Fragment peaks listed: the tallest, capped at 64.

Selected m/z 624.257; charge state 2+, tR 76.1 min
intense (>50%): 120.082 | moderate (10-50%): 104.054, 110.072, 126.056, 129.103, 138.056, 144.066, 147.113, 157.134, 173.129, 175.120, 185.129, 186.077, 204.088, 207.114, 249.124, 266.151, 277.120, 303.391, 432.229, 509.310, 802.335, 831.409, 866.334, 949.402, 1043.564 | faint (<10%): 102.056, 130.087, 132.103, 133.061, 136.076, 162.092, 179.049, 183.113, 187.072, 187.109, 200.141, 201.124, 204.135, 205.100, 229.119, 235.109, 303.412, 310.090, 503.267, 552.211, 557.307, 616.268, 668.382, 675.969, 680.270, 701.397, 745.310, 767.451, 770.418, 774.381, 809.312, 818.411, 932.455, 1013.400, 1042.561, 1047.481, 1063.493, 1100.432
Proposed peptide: FSFGEQDM[Oxidation]DR (confidence 95%)
Mods: oxidation on M8
Monoisotopic mass: 1246.4925 Da
Explained intensity: 34%
Cleavages seen: 7 of 9
From protein: 2-oxoglutarate dehydrogenase, mitochondrial (Ogdh1, A8JNU6)
Residues: 170-179
Protein's organism: Drosophila melanogaster
Precursor neutral mass: 1246.499 Da
Annotation: y1 +R (175.120) | y4 +DM[Oxidation]D (552.211) | y5 +Q (680.270) | y6 +E (809.312) | y7 +G (866.334) | y8 +F (1013.400) | y9 +S (1100.432) | b2 +FS (235.109) | y5-CH4SO (616.268) | y6-CH4SO (745.310) | y7-CH4SO (802.335) | y8-CH4SO (949.402) | a2 (207.114) | immonium E (102.056) | immonium M (104.054) | immonium F (120.082)

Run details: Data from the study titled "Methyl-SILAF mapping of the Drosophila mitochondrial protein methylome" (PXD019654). Organism of origin: Drosophila melanogaster. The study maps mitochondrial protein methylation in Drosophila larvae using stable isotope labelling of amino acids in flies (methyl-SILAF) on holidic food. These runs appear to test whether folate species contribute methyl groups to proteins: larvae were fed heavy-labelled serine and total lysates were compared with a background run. The proteins had been digested by trypsin. The experiment used HCD for fragmentation.